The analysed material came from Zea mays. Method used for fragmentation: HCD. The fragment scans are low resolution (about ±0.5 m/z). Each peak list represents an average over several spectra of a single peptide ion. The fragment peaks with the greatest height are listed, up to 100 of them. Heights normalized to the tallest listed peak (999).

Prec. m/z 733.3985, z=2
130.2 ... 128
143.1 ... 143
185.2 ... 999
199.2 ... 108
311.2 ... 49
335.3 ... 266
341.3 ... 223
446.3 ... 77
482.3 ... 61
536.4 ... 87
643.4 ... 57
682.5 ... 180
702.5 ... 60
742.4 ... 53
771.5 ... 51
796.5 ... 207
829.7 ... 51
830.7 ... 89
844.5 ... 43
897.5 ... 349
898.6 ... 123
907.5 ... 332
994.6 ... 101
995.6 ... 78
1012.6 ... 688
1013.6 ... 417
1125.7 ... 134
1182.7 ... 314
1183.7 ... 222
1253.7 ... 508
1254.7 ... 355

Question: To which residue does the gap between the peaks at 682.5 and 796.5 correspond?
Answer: The interval measures 114.0 and matches asparagine (N), residue mass 114.0.

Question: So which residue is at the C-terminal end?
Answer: Lysine, symbol K.

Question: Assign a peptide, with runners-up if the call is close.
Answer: VLAGIDTNFTVTSK [almost certain]

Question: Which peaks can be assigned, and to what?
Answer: 185.2 (a2) | 1012.6 (y9) | 1253.7 (y12) | 1013.6 (y9 M+1) | 1254.7 (y12 M+1) | 897.5 (y8) | 1182.7 (y11) | 335.3 (y3) | 341.3 (b4) | 1183.7 (y11 M+1) | 796.5 (y7) | 682.5 (y6) | 1125.7 (y10) | 130.2 (y1-NH3) | 898.6 (y8 M+1) | 994.6 (y9-H2O)

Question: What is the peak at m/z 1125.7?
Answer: Ion: y10. m/z: 1125.7. Corresponds to the last 10 residues (IDTNFTVTSK), charge 1+.

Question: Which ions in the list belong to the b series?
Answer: b4.

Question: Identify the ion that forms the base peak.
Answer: What appears at m/z 185.2 is a2, namely the first 2 residues (VL), charge 1+, minus CO.